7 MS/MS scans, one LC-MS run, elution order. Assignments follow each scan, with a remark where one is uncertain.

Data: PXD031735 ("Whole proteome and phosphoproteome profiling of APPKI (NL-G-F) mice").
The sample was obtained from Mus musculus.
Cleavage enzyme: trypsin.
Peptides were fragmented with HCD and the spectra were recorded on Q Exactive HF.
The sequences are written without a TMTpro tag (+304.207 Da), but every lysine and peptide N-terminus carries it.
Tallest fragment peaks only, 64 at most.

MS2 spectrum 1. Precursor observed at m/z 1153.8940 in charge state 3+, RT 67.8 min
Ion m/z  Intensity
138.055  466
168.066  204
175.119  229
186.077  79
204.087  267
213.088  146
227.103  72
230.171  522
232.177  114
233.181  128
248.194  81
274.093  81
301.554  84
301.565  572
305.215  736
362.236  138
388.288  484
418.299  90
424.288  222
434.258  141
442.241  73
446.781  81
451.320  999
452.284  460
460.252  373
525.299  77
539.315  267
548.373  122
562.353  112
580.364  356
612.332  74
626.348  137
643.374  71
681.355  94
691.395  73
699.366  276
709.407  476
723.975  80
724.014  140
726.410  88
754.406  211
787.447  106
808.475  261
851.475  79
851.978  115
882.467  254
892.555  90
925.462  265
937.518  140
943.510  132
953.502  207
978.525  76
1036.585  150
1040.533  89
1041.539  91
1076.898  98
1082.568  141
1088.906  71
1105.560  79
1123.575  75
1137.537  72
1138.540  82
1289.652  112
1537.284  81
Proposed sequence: FSSQQASTKQS(ph)NASS(ph)DVEVEEK picked at isotope +1 (uncertain); FSSQQASTKQS(ph)NAS(ph)SDVEVEEK picked at isotope +1 (uncertain); FSSQQASTKQSNAS(ph)S(ph)DVEVEEK picked at isotope +1 (outside chance)
Identified fragments (top candidate): 305.22 = intact tag, 424.29 = a1+, 451.32 = y1+, 452.28 = b1+, 539.32 = b2+, 562.35 = y2-H2O+, 580.36 = y2+, 626.35 = b3+, 691.40 = y3-H2O+, 709.41 = y3+, 726.41 = a4+, 754.41 = b4+, 787.45 = b9++, 808.48 = y4+, 851.48 = b10++, 851.98 = b10++ iso1, 882.47 = b5+, 937.52 = y5+, 953.50 = b6+, 978.53 = b13-H3PO4++, 1036.59 = y6+, 1040.53 = b7+, 1041.54 = b7+ iso1, 1123.58 = b8-H2O+

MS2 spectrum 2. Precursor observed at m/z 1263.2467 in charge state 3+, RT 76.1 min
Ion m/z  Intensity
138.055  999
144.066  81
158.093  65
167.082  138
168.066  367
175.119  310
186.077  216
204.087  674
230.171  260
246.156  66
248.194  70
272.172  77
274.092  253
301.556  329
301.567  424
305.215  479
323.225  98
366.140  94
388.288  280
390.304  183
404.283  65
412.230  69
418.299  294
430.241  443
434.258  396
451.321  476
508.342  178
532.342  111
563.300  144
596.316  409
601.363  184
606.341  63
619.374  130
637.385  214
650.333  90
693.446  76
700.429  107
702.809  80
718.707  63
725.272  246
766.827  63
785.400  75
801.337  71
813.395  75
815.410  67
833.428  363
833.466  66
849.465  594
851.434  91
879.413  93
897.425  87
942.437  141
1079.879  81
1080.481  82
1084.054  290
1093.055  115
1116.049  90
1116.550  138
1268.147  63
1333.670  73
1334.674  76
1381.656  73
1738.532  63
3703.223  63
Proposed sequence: EESYES(ph)S(ph)GEHESLTM(ox)ESLKPDEGK picked at isotope +1 (outside chance); EESYES(ph)SGEHES(ph)LTM(ox)ESLKPDEGK picked at isotope +1 (outside chance); EESYES(ph)SGEHESLTM(ox)ES(ph)LKPDEGK picked at isotope +1 (outside chance); EESYES(ph)SGEHESLT(ph)M(ox)ESLKPDEGK picked at isotope +1 (outside chance)
Identified fragments (top candidate): 305.22 = intact tag, 434.26 = b1+, 451.32 = y1+, 508.34 = y2+, 563.30 = b2+, 619.37 = y3-H2O+, 637.39 = y3+, 650.33 = b3+, 785.40 = a4+, 813.40 = b4+, 849.47 = y5+, 942.44 = b5+

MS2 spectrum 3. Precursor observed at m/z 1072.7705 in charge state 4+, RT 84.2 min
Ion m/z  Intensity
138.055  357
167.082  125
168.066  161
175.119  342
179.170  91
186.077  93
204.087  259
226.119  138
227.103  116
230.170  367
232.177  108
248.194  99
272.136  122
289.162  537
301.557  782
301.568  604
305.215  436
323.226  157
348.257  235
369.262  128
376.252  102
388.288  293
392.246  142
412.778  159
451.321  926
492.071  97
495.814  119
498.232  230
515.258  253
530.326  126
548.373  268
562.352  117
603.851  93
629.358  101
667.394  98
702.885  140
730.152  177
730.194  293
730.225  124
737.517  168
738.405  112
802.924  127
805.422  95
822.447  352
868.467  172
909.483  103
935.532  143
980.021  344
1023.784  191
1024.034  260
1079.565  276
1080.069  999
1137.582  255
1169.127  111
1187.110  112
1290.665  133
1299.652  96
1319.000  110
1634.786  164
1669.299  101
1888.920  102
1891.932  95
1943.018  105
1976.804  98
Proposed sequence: KSPS(ph)SES(ph)EAENVDAQPQSTVRPEEIPPIPENR picked at isotope +2 (outside chance); KS(ph)PSSES(ph)EAENVDAQPQSTVRPEEIPPIPENR picked at isotope +2 (outside chance); KSPS(ph)S(ph)ESEAENVDAQPQSTVRPEEIPPIPENR picked at isotope +2 (outside chance); KS(ph)PSS(ph)ESEAENVDAQPQSTVRPEEIPPIPENR picked at isotope +2 (outside chance)
Identified fragments (top candidate): 175.12 = y1+, 272.14 = y2-NH3+, 289.16 = y2+, 305.22 = intact tag, 369.26 = b1++, 412.78 = b2++, 495.81 = b4-H3PO4++, 498.23 = y4-NH3+, 515.26 = y4+, 603.85 = b6-H3PO4++, 737.52 = b1+, 805.42 = y7-NH3+, 822.45 = y7+, 935.53 = y8+, 980.02 = y17++, 1079.57 = y19++, 1080.07 = y19++ iso1, 1290.67 = y11+, 1299.65 = y23-NH3++

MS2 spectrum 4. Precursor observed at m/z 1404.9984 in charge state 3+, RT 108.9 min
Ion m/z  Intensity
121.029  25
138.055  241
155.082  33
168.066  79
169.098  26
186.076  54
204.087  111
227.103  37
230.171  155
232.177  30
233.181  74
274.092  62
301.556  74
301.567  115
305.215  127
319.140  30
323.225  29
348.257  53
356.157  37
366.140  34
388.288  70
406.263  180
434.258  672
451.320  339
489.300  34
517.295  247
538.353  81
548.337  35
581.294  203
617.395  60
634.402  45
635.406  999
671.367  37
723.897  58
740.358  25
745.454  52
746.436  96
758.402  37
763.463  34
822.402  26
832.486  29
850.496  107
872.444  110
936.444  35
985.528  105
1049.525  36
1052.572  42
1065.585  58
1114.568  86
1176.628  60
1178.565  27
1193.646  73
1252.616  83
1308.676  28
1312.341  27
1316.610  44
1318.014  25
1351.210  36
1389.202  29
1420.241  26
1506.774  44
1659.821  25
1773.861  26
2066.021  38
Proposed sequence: EM(ox)PGSNIESS(ph)PEVEERPAVLS(ph)ALDQSQSQPSK picked at isotope +2 (uncertain); EM(ox)PGSNIES(ph)S(ph)PEVEERPAVLSALDQSQSQPSK picked at isotope +2 (outside chance); EM(ox)PGSNIES(ph)SPEVEERPAVLS(ph)ALDQSQSQPSK picked at isotope +2 (outside chance)
Identified fragments (top candidate): 155.08 = PG internal, 169.10 = PA internal, 227.10 = PE internal, 305.22 = intact tag, 356.16 = PGSN internal, 406.26 = a1+, 434.26 = b1+, 451.32 = y1+, 517.30 = b2-CH4SO+, 538.35 = y2+, 581.29 = b2+, 617.40 = y3-H2O+, 635.41 = y3+, 671.37 = b4-CH4SO+, 740.36 = PEVEER internal, 745.45 = y4-H2O+, 746.44 = y4-NH3+, 758.40 = b5-CH4SO+, 763.46 = y4+, 822.40 = b5+, 832.49 = y5-H2O+, 850.50 = y5+, 872.44 = b6-CH4SO+, 936.44 = b6+, 985.53 = b7-CH4SO+, 1049.53 = b7+, 1065.59 = y7+, 1114.57 = b8-CH4SO+, 1176.63 = y8-NH3+, 1178.57 = b8+, 1193.65 = y8+, 1308.68 = y9+

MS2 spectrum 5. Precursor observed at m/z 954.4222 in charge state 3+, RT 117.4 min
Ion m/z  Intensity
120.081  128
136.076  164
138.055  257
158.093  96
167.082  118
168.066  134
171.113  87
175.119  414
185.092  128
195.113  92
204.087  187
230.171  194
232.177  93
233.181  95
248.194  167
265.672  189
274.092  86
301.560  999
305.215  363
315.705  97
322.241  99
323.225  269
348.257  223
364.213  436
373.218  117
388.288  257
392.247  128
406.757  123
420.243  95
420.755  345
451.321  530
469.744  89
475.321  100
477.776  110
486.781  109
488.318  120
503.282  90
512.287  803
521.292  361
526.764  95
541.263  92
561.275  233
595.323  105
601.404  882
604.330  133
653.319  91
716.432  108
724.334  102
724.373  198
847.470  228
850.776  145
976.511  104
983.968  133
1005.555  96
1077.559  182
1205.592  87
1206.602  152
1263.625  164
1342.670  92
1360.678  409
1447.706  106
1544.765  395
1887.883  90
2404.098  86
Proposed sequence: S(ph)RQS(ph)LNS(ph)PSPGETEMDLLVTR (uncertain)
Identified fragments: 158.09 = y1-NH3+, 175.12 = y1+, 265.67 = b2-H3PO4++, 305.22 = intact tag, 469.74 = b5-H3PO4++, 488.32 = y4+, 526.76 = b6-H3PO4++, 601.40 = y5+, 716.43 = y6+, 847.47 = y7+, 976.51 = y8+, 1077.56 = y9+, 1206.60 = y10+, 1263.63 = y11+, 1342.67 = y12-H2O+, 1360.68 = y12+, 1447.71 = y13+, 1544.77 = y14+

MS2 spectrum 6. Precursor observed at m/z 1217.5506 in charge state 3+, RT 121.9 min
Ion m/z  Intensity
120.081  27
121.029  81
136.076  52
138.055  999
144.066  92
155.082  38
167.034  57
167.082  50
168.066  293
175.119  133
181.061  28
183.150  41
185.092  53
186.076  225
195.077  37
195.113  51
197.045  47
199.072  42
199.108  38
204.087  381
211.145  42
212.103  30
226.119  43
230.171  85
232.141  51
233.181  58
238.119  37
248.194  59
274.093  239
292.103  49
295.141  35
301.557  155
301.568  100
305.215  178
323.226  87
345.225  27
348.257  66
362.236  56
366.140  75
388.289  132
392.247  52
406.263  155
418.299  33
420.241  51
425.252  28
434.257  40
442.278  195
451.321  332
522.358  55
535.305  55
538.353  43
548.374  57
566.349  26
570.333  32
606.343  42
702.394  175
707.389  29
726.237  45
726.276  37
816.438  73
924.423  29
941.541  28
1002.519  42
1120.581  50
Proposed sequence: TPSQQS(ph)NILDNGQEDVS(ph)PSGQWNPYPLGR picked at isotope +2 (outside chance); TPS(ph)QQSNILDNGQEDVS(ph)PSGQWNPYPLGR picked at isotope +2 (outside chance); TPSQQS(ph)NILDNGQEDVSPS(ph)GQWNPYPLGR picked at isotope +2 (outside chance); TPSQQSNILDNGQEDVS(ph)PS(ph)GQWNPYPLGR picked at isotope +2 (outside chance)
Identified fragments (top candidate): 136.08 = imm Y, 175.12 = y1+, 232.14 = y2+, 305.22 = intact tag, 345.23 = y3+, 406.26 = b1+, 425.25 = y4-NH3+, 442.28 = y4+, 702.39 = y6+, 816.44 = y7+, 1002.52 = y8+

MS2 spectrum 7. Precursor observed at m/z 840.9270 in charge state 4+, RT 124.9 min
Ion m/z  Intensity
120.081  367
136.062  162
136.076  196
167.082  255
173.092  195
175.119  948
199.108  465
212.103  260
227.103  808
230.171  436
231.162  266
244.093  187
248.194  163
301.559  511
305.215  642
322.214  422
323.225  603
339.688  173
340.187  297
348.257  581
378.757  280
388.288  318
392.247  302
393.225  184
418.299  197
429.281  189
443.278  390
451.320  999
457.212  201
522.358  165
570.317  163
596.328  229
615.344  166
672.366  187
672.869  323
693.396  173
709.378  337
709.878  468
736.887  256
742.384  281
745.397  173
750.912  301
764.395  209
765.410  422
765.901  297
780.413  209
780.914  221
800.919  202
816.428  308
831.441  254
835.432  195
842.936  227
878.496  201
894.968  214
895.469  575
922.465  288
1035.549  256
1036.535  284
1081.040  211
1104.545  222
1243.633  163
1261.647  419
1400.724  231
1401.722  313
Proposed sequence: RLS(ph)LESEGANEGATAAPELSALEEAFRR picked at isotope +2 (secure)
Modifications: phosphorylation on S3
Molecular formula: C133[13C]7H230N39[15N]2O52P
Intensity explained: 38%
Bonds covered: 7 of 27
Identified fragments: 120.08 = imm F, 175.12 = y1+, 231.16 = b1++, 305.22 = intact tag, 322.21 = b3-H3PO4++, 339.69 = y5++, 340.19 = PEL internal, 378.76 = b4-H3PO4++, 443.28 = b5-H3PO4++, 596.33 = y10++, 615.34 = b9-H3PO4++, 672.37 = b10-H3PO4++, 672.87 = b10-H3PO4++ iso1, 709.38 = y12++, 709.88 = y12++ iso1, 736.89 = b11-H3PO4++, 780.41 = y14++, 780.91 = y14++ iso1, 800.92 = b13-H3PO4++, 894.97 = y17++, 895.47 = y17++ iso1, 1400.72 = y12-NH3+, 1401.72 = y12-NH3+ iso1